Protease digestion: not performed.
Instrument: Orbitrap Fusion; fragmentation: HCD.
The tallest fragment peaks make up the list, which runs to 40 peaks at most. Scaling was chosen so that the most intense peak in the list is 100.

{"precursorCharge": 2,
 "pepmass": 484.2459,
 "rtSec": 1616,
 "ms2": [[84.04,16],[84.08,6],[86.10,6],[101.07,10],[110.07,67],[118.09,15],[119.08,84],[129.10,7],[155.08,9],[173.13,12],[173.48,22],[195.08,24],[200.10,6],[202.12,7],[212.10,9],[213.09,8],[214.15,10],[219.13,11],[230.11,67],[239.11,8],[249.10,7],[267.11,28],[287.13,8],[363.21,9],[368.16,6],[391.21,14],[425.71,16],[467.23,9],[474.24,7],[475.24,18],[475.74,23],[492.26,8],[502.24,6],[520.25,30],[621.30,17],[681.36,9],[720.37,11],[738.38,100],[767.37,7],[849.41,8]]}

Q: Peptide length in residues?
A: Its length is 9 residues.

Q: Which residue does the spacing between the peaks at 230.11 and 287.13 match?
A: The interval measures 57.02 and matches glycine (G), residue mass 57.02.

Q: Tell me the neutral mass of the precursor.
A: Take the m/z, subtract 1.00728, multiply what remains by 2, and you get 966.477 Da.

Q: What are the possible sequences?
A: TQGPVHETV
Estimated confidence: 0.99
Other contenders: none

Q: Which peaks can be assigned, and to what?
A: 118.09 [y1 +V], 219.13 [y2 +T], 681.36 [y6], 738.38 [y7 +G], 230.11 [b2 +TQ], 287.13 [b3 +G], 425.71 [b8^2], 467.23 [y4-18], 720.37 [y7-18], 849.41 [y8-17], 212.10 [b2-18], 213.09 [b2-17], 202.12 [a2], 475.24 [p-18^2], 475.74 [p-17^2], 155.08 [int. GP], 239.11 [int. HE-28], 249.10 [int. HE-18], 267.11 [int. HE], 368.16 [int. HET], 391.21 [int. GPVH], 84.04 [imm. E-18], 101.07 [imm. Q], 110.07 [imm. H]

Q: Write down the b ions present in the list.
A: b2, b3 and b8.

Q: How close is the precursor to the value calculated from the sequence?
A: Error in ppm: +0.2 (calculated m/z 484.2458).